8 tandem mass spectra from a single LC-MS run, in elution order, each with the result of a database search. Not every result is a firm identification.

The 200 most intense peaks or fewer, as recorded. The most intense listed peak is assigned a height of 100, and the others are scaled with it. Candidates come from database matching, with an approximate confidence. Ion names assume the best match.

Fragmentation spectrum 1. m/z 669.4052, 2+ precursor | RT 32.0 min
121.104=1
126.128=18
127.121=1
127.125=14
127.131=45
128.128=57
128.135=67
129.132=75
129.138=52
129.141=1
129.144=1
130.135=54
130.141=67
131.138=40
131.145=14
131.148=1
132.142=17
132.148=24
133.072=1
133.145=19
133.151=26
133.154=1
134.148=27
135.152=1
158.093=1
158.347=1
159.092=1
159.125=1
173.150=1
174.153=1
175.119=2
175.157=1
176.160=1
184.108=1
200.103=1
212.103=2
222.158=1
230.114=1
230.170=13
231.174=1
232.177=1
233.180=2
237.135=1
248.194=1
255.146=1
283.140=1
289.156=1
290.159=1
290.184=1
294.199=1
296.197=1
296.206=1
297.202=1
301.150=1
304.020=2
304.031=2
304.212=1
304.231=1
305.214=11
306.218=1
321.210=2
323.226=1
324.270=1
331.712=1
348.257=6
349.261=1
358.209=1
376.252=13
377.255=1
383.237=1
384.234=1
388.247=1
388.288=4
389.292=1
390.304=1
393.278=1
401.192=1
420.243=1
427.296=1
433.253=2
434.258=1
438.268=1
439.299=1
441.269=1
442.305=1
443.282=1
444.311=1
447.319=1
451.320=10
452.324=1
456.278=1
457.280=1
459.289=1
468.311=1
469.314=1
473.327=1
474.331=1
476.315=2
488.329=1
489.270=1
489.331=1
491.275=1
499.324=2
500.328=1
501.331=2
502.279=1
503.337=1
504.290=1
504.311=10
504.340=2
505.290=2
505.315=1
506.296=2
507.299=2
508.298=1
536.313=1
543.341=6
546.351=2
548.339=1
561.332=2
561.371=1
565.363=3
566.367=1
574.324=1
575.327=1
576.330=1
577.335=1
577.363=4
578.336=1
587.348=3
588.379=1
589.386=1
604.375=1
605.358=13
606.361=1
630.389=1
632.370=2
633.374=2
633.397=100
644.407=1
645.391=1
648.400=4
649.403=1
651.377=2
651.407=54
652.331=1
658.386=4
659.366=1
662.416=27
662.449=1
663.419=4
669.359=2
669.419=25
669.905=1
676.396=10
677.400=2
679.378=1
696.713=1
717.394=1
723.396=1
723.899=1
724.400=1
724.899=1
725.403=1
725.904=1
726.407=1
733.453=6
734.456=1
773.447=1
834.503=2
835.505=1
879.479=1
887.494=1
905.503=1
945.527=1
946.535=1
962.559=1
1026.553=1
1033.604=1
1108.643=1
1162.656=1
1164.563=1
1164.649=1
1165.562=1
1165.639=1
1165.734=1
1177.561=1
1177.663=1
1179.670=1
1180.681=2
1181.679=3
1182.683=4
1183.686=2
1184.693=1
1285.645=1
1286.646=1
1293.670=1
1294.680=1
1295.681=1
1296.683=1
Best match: none found
Measured neutral mass: 1336.796 Da

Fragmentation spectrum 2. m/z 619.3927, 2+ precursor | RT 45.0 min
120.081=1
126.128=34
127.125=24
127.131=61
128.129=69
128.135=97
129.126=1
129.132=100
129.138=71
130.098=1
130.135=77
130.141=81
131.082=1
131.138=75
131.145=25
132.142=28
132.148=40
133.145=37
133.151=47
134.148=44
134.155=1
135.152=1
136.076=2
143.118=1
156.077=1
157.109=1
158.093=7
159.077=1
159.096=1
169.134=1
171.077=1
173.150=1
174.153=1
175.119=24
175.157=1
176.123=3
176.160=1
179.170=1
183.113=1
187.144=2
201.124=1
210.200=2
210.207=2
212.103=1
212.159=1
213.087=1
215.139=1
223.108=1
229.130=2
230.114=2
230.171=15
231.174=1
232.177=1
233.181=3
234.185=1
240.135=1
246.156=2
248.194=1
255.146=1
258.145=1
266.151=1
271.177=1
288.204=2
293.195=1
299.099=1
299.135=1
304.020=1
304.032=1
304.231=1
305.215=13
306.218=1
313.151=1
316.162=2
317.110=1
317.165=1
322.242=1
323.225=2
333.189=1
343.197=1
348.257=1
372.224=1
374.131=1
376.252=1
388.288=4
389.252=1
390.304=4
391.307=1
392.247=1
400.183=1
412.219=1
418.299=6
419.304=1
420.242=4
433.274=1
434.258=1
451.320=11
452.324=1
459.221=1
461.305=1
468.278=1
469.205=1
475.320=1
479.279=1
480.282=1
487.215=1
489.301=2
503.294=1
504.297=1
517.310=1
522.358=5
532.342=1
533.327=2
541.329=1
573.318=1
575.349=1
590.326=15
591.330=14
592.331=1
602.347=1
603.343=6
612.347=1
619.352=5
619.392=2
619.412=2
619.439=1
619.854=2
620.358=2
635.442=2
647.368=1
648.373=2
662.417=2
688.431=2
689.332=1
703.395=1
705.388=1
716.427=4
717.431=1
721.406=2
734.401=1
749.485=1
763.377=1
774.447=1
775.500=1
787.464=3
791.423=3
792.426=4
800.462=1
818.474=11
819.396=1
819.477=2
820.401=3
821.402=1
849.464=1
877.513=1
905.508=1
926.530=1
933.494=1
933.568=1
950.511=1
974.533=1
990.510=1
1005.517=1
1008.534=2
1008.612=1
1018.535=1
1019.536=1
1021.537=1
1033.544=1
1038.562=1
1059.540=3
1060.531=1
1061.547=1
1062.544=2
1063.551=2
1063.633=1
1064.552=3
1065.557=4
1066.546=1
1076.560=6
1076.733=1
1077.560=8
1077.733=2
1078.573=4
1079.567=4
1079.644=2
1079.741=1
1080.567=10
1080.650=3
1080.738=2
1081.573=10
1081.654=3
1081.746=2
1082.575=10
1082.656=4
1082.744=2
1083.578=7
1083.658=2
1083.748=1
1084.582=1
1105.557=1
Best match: none found
Measured neutral mass: 1236.771 Da

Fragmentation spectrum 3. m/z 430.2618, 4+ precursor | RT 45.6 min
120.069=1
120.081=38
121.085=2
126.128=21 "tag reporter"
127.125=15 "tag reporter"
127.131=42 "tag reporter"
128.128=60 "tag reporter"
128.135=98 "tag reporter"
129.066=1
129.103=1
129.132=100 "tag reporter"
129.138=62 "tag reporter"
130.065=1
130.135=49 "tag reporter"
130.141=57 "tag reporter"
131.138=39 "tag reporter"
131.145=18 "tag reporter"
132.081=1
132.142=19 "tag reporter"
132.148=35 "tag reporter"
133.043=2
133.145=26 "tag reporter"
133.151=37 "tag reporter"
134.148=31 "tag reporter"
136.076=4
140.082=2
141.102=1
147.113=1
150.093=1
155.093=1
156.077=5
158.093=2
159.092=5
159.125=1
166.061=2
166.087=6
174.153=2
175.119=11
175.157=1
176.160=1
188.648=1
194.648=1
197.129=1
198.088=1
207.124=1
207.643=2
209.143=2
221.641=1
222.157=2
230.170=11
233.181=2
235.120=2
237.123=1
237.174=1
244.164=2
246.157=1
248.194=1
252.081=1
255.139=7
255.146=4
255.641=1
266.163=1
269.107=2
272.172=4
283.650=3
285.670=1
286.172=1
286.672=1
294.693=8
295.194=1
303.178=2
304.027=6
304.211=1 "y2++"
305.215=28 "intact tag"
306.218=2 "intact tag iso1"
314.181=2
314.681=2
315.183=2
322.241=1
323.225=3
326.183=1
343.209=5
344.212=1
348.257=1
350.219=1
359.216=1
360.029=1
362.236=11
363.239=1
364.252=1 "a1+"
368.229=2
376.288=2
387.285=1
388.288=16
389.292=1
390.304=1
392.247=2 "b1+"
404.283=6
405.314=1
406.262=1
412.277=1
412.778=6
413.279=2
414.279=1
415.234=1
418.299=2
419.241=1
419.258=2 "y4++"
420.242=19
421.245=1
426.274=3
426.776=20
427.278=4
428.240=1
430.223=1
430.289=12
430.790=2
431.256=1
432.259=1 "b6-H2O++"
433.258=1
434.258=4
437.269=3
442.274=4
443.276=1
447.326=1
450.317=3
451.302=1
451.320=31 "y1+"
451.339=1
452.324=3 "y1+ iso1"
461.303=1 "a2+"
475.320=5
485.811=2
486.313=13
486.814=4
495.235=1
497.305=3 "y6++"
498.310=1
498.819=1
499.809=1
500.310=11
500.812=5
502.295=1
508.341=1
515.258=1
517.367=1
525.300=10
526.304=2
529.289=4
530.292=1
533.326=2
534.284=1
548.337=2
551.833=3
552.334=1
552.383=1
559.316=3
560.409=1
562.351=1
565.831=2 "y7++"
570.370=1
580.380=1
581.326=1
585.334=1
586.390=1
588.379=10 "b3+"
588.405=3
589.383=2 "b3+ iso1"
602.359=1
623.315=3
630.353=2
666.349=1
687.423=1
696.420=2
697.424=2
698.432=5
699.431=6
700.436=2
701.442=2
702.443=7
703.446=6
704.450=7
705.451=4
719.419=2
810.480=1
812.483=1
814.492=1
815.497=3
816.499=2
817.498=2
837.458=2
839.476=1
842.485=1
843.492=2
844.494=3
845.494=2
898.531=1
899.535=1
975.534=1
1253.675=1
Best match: (+304.21)-SPVHVGETRK(+304.21)
Posterior probability: 0.40
Measured neutral mass: 1717.018 Da

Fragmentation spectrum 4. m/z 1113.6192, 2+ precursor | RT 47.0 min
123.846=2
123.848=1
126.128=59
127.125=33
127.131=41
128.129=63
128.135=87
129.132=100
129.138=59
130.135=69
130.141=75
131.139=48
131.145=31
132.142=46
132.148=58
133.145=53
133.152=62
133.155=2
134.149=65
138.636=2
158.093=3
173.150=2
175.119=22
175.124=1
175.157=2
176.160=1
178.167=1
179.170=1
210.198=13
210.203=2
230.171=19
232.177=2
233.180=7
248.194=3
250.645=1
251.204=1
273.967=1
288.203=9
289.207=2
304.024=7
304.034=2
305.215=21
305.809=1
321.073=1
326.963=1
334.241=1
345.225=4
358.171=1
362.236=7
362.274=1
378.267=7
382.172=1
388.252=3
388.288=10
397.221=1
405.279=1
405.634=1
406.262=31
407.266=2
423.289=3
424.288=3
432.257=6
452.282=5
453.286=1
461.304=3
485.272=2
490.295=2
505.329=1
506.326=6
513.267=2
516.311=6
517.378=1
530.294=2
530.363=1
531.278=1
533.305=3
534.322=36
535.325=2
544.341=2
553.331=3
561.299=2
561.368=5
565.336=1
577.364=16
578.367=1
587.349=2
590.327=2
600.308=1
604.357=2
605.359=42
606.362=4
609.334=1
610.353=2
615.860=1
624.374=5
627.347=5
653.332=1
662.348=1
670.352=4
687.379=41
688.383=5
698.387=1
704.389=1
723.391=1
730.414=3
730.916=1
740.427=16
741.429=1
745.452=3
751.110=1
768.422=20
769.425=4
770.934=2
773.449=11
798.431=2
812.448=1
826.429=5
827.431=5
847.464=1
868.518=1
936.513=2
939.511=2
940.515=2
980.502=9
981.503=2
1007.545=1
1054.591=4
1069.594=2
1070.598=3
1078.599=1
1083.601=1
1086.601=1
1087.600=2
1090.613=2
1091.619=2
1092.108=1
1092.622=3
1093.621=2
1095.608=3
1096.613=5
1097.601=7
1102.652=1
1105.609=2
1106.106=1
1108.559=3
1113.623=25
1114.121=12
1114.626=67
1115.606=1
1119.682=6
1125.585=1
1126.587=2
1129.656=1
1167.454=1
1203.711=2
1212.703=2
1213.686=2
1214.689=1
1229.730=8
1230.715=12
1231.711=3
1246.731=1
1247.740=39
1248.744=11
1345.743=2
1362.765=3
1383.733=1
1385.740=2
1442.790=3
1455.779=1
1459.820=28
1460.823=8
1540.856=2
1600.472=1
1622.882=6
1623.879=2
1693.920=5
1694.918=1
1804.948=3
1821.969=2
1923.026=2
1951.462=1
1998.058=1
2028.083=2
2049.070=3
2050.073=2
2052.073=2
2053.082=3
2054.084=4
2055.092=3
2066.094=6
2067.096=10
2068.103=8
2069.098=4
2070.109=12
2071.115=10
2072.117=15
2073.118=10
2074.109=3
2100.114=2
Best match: no peptide assigned
Measured neutral mass: 2225.224 Da

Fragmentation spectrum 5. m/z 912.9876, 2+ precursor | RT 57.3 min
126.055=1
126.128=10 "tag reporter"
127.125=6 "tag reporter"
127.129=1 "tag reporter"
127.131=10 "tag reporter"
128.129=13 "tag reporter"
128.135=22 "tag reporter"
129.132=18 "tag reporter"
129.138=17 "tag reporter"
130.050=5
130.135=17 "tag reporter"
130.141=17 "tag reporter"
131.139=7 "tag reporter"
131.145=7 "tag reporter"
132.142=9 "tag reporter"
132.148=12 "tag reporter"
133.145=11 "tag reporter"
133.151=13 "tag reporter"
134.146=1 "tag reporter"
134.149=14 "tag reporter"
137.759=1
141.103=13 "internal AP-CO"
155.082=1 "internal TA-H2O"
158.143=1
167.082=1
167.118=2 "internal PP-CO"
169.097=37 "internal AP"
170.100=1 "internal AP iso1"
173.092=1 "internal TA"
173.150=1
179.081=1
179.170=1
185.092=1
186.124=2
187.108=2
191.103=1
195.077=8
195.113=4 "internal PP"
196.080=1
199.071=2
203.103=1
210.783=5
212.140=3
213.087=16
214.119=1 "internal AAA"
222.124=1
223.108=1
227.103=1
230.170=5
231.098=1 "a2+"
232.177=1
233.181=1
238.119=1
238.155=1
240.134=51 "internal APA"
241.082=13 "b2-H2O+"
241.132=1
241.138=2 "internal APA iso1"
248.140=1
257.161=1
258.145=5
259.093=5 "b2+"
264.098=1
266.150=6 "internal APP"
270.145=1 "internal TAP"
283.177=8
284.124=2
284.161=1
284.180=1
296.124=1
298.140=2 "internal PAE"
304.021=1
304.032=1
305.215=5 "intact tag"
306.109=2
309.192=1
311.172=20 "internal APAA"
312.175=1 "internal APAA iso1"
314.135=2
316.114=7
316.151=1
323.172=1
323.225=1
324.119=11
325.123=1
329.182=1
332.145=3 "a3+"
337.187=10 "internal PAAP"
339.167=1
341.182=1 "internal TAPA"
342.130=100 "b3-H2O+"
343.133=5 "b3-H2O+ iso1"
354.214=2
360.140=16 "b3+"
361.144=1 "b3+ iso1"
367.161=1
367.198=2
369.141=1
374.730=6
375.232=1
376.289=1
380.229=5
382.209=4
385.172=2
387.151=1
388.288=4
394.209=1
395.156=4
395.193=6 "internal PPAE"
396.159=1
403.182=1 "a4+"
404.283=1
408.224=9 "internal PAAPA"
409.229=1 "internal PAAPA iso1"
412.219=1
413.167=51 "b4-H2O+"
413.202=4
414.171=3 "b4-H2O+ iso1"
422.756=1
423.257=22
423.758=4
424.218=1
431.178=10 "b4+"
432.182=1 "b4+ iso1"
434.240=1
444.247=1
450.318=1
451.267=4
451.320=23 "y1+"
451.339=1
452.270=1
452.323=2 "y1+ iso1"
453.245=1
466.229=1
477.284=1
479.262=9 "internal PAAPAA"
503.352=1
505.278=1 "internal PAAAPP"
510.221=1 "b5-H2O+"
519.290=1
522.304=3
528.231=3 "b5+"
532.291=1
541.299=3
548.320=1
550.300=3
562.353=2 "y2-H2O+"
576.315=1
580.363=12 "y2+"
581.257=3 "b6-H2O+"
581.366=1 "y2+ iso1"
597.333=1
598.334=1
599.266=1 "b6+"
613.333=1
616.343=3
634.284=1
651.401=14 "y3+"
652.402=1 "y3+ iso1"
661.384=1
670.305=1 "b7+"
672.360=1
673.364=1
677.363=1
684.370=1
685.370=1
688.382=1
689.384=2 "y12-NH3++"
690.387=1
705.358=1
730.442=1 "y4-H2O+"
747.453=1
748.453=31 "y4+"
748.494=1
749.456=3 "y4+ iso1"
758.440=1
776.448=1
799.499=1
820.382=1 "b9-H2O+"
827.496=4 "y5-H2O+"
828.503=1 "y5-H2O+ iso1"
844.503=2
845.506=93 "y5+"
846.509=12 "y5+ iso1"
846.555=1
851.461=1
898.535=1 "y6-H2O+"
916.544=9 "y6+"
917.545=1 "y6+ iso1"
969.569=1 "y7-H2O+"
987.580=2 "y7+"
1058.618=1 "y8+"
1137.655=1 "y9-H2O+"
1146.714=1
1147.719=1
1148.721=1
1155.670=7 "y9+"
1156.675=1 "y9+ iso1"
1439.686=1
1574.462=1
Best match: (+42.01)-SETAPAAPAAAPPAEK(+304.21)
Posterior probability: 0.99
PTMs: acetylation on the N-terminus and a TMTpro tag on K16
Share of listed intensity explained: 79%
Backbone bonds with an ion: 14 of 15
Measured neutral mass: 1823.961 Da

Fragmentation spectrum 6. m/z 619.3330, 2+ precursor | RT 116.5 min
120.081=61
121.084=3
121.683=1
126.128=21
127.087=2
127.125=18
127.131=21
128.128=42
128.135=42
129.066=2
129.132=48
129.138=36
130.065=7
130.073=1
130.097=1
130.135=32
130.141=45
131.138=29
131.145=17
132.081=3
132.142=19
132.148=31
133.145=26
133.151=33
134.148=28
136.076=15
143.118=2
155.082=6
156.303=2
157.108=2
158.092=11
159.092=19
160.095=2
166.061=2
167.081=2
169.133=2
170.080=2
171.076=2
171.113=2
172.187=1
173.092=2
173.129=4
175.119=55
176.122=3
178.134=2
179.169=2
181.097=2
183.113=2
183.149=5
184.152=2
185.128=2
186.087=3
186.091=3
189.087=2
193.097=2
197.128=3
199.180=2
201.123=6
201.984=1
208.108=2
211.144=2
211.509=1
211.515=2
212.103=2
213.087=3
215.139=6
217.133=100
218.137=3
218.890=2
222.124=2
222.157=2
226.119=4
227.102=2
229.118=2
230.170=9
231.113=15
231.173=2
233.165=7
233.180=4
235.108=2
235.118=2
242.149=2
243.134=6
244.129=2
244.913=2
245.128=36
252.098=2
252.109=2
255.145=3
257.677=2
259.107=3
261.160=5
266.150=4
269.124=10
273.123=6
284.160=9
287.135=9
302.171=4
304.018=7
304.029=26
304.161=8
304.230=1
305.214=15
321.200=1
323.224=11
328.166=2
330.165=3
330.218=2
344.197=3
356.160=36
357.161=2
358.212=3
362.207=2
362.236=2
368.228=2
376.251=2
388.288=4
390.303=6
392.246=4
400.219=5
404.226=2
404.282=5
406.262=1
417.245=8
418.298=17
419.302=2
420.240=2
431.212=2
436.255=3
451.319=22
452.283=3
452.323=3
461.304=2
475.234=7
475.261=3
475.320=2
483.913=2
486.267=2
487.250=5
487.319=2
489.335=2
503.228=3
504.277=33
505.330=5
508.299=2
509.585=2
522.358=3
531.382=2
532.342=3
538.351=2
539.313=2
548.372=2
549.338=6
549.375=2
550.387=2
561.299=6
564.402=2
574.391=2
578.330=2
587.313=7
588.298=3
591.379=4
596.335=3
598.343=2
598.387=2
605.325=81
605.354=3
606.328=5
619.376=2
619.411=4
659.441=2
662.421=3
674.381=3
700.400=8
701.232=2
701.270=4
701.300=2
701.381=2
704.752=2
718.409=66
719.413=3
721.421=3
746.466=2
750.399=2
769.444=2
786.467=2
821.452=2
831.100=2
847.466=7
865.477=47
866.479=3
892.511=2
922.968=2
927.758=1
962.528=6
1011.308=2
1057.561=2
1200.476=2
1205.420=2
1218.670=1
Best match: unidentified
Measured neutral mass: 1236.651 Da

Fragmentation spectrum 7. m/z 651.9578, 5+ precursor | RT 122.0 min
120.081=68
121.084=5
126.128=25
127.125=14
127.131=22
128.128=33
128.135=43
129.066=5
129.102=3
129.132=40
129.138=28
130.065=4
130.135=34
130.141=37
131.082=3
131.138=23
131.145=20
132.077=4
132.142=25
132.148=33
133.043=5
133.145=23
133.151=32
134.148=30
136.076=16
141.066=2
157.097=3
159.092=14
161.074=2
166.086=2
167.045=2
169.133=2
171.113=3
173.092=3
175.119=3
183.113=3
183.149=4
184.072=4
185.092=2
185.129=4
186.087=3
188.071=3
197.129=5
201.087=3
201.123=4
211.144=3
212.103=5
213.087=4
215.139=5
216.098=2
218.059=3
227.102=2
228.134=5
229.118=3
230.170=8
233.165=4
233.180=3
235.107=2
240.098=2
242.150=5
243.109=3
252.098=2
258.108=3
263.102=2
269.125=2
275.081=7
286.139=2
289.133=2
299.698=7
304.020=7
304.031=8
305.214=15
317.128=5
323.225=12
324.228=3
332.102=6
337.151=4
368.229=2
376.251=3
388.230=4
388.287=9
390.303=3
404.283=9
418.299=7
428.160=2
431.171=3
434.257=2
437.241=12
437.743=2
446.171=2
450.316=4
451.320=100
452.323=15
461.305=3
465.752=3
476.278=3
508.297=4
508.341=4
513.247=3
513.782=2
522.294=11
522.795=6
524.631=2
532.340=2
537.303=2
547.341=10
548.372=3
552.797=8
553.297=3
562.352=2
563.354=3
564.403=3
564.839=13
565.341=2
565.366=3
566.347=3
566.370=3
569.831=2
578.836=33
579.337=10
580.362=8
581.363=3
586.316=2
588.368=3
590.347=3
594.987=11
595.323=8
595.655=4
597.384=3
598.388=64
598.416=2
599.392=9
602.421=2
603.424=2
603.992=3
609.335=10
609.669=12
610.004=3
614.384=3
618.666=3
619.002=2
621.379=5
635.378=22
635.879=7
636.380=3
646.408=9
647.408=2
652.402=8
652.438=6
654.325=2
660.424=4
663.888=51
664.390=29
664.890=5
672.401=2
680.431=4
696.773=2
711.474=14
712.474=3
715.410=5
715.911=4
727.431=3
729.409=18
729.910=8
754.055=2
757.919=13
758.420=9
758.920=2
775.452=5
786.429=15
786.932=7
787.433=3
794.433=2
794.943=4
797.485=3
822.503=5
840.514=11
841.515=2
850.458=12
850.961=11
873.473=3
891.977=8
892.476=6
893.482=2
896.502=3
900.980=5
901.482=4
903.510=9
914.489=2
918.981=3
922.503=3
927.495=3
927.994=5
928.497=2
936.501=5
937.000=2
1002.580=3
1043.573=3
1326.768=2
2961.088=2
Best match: unidentified
Measured neutral mass: 3254.753 Da

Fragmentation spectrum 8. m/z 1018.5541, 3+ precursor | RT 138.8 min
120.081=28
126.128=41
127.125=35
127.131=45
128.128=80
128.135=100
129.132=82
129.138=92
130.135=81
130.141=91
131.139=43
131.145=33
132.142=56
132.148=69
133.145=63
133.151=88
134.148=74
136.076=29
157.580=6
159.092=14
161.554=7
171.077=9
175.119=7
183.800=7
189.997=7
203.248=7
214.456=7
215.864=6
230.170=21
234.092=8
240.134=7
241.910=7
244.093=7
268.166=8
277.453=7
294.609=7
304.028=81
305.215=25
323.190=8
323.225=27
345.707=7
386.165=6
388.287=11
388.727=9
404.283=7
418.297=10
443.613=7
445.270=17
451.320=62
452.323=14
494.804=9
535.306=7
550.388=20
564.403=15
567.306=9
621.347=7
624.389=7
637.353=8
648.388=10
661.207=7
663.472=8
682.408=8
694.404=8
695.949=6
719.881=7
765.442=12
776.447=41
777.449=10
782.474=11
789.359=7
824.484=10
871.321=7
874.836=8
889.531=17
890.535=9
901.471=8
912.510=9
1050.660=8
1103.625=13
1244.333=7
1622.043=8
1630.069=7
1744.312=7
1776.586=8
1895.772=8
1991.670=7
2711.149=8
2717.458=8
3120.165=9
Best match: none found
Measured neutral mass: 3052.640 Da

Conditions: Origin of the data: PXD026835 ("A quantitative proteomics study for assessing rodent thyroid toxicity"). Derived from Rattus norvegicus. Sample conditions: strain: Wistar (RjHan:WI), male; material: liver; fraction: 1. The enzyme used for digestion was trypsin. Instrument used: Q Exactive HF. Fragmentation used: HCD.